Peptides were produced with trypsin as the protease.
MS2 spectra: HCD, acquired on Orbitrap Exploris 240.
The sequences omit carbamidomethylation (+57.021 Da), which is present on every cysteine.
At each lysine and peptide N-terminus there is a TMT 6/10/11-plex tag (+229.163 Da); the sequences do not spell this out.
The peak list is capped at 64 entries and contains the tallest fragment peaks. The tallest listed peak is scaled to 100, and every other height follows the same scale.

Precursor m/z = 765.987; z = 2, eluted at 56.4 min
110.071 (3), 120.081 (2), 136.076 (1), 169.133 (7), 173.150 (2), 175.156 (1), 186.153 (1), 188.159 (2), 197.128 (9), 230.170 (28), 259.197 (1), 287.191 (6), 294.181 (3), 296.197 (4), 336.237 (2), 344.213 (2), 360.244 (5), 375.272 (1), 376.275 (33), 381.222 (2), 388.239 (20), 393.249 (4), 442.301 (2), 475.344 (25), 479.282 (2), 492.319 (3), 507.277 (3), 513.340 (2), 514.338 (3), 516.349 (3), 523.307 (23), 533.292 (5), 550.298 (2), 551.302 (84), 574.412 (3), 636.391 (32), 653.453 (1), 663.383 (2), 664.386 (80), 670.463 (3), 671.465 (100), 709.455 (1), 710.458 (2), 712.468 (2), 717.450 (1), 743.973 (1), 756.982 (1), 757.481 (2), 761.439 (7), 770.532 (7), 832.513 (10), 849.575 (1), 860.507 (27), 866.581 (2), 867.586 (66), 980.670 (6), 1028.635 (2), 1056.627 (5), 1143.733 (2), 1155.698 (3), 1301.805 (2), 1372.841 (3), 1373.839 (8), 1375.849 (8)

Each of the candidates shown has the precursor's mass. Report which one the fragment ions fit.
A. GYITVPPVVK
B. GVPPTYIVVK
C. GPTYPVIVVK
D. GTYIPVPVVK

The answer is D. Matches among the b and y ions: 10 for A, 6 for B, 6 for C and 16 for D.

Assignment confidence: near certain
Fragment matches: imm(Y) (136.076), int PV-CO (169.133), int PV (197.128), tag ion (230.170), a1 (259.197), b1 (287.191), int PVP (294.181), int VPV (296.197), a2 (360.244), y1 (376.275), b2 (388.239), int PVPV (393.249), y2 (475.344), int PVPVV (492.319), a3 (523.307), b3-H2O (533.292), b3 (551.302), y3 (574.412), a4 (636.391), y4-H2O (653.453), b4 (664.386), y4 (671.465), precursor-H2O^2+ (756.982), precursor-H2O^2+ 13C (757.481), b5 (761.439), y5 (770.532), a6 (832.513), b6 (860.507), y6 (867.586), y7 (980.670), a8 (1028.635), b8 (1056.627), y8 (1143.733), b9 (1155.698)